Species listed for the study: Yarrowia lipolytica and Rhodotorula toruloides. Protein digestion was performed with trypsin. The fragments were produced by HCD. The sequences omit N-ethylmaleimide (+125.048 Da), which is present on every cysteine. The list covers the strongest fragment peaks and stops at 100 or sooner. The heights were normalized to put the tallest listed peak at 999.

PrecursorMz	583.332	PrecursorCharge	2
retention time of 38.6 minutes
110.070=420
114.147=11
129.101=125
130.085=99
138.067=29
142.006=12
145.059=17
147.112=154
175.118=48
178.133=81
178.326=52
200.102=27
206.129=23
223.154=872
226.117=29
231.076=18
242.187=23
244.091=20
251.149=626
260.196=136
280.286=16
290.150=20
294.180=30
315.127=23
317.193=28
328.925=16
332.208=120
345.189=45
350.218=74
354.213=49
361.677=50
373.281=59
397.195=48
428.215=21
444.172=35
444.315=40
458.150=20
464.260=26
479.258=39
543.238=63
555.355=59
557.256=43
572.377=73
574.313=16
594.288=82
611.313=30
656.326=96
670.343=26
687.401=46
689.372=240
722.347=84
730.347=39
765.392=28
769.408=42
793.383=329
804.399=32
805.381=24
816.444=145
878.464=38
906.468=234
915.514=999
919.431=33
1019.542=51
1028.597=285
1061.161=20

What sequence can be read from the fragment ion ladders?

The precursor has m/z 583.332 and charge 2+, which gives a neutral mass of 1164.649 Da.

y ladder (C-terminus first), start = water + proton (19.018):
y1 147.112: +128.094 = K
y2 260.196: +113.084 = L/I
y3 373.281: +113.085 = L/I
y4 444.315: +71.034 = A
y5 572.377: +128.062 = Q
y6 687.401: +115.024 = D
y7 816.444: +129.043 = E
y8 915.514: +99.070 = V
y9 1028.597: +113.083 = L/I
From the final y ion to the whole peptide (MH+): 137.06 = H

Beginning at a proton (1.007), read the b ions from the N-terminus:
b2 251.149: +250.142 = a mass that would fit H + L/I
b3 350.218: +99.069 = V
b4 479.258: +129.040 = E
b5 594.288: +115.030 = D
b6 722.347: +128.059 = Q
b7 793.383: +71.036 = A
b8 906.468: +113.085 = L/I
b9 1019.542: +113.074 = L/I
Step from the last b ion to MH+ less water: 128.10 = K

The match is the peptide HIVEDQALLK. Its calculated mass is 1164.650 Da. These steps cannot tell L from I.

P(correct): 99%
Assignments: {"imm H": 110.070, "y1-H2O": 129.101, "y1-NH3": 130.085, "y1": 147.112, "internal QA": 200.102, "a2": 223.154, "y2-H2O": 242.187, "internal DQ": 244.091, "b2": 251.149, "y2": 260.196, "internal DQA": 315.127, "b3-H2O": 332.208, "b3": 350.218, "b6++": 361.677, "y3": 373.281, "b7++": 397.195, "internal DQAL": 428.215, "internal EDQA": 444.172, "y4": 444.315, "b4": 479.258, "y5-NH3": 555.355, "y5": 572.377, "b5": 594.288, "y6": 687.401, "b6": 722.347, "a7": 765.392, "b7": 793.383, "y7": 816.444, "b8": 906.468, "y8": 915.514, "b9": 1019.542, "y9": 1028.597}